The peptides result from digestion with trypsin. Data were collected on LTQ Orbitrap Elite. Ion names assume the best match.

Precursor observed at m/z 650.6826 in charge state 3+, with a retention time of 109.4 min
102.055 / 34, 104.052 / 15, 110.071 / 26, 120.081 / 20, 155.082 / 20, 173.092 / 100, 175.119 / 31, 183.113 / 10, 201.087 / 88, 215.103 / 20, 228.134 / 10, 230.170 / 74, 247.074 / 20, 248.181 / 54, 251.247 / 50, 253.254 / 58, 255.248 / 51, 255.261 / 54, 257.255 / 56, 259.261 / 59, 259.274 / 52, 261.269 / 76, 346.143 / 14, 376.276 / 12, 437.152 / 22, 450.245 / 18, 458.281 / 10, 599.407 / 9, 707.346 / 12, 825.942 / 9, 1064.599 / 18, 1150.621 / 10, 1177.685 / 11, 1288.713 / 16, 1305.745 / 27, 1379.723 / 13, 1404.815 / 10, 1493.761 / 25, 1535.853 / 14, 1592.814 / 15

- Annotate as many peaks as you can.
  175.119 (y1), 450.245 (y3), 707.346 (y5), 1064.599 (y6), 1177.685 (y7), 1305.745 (y8), 1404.815 (y9), 1535.853 (y10), 825.942 (y11 2+), 201.087 (b2), 1288.713 (y8-NH3), 173.092 (a2), 346.143 (internal VDM), 599.407 (internal QIK[TMT6plex]), 102.055 (imm. E), 104.052 (imm. M), 120.081 (imm. F), 230.170 (whole tag)

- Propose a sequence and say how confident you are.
  #1 AEVDMVQIK[TMT6plex]QEFQR, 0.99